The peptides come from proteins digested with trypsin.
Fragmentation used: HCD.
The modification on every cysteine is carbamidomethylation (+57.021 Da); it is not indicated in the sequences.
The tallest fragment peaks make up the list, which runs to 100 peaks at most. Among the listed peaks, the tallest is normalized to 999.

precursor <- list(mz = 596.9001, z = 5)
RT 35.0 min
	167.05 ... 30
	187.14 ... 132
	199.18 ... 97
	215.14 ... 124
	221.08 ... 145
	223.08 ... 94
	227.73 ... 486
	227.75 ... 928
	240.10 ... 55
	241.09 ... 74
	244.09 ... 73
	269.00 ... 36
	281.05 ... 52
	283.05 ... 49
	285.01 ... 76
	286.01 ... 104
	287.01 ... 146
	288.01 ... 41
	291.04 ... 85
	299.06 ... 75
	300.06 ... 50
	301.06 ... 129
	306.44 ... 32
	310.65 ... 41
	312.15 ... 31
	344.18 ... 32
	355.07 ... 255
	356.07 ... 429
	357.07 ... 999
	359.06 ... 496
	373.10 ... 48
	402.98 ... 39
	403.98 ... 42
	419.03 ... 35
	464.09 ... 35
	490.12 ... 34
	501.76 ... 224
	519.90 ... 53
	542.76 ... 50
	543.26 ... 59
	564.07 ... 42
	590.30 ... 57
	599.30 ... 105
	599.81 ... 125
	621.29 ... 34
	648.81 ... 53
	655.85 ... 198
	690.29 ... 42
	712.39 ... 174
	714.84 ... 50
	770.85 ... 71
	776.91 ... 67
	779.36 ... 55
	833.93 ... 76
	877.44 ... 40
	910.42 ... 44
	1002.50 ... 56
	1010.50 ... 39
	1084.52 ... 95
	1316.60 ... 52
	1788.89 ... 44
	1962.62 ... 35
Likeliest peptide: QFAGPHFAAVNSSNEIIITDFHNHSVK (90%)
Mods: none; Elemental formula: C134H198N38O40; Precursor mass error: +0.5 ppm; Matched intensity: 18%; Cleavages seen: 7 of 26; Measured neutral mass: 2979.464 Da; Order not shown by the fragments: Q1-S12, T19-K27
Identified fragments: b6-H2O++ (310.65) | y9++ (542.76) | y9++ isotope (543.26) | y10-H2O++ (590.30) | y10++ (599.30) | y10++ isotope (599.81) | b6-NH3+ (621.29) | b13-H2O++ (648.81) | y11++ (655.85) | y12++ (712.39) | b14++ (714.84) | b15-NH3++ (770.85) | y13++ (776.91) | b15++ (779.36) | y14++ (833.93) | y15++ (877.44) | b9-NH3+ (910.42) | y9+ (1084.52)